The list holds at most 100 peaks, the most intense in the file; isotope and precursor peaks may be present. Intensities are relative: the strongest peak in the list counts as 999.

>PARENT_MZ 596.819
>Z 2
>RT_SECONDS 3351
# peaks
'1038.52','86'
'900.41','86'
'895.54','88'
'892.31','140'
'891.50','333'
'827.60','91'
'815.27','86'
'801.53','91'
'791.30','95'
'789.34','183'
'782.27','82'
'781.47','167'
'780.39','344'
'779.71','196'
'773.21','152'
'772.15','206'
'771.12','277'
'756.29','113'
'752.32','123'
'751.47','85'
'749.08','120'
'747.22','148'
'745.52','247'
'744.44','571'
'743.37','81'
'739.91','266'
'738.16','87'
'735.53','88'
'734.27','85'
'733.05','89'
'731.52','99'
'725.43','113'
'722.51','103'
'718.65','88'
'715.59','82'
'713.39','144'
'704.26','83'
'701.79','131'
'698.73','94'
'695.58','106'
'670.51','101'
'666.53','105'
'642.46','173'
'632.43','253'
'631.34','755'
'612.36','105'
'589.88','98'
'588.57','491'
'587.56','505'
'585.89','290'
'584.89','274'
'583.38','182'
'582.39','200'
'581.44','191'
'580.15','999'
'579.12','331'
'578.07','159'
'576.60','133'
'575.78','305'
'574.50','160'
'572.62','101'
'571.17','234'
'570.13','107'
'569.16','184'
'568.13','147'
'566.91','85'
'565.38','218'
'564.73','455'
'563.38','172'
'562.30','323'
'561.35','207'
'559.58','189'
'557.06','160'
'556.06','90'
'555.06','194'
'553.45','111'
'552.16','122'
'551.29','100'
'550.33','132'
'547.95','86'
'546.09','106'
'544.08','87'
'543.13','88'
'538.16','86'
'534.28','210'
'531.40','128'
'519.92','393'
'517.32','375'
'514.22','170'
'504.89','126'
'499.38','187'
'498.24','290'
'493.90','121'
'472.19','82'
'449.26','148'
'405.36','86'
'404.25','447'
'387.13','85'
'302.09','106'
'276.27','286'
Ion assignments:
276.27  y(2) +TR
404.25  y(3) +Q
517.32  y(4) +L
631.34  y(5) +N
744.44  y(6) +I
891.50  y(7) +M[Oxidation]
1038.52  y(8) +F
519.92  y(8)^2
302.09  b(3) +GPF
449.26  b(4) +M[Oxidation]
562.30  b(5) +I
789.34  b(7) +NL
900.41  b(8)-17
587.56  prec-18^2
405.36  y(3) 13C
632.43  y(5) 13C
745.52  y(6) 13C
892.31  y(7) 13C
Top hit: GPFM[Oxidation]INLQTR (almost certain)
Monoisotopic mass: 1191.6070 Da
Explained intensity: 28%
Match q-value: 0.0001
Precursor neutral mass: 1191.623 Da
Order taken from the database: G1-P2, T9-R10

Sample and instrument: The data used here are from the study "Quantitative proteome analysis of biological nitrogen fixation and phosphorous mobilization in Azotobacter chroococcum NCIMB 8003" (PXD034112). Recorded for this sample: organism: Azotobacter chroococcum; strain: NCIMB 8003; material: cells. Peptides were generated by digestion with trypsin. Data were collected with CID fragmentation on Orbitrap Fusion. Fragment masses are of low resolution, good to about 0.5 m/z.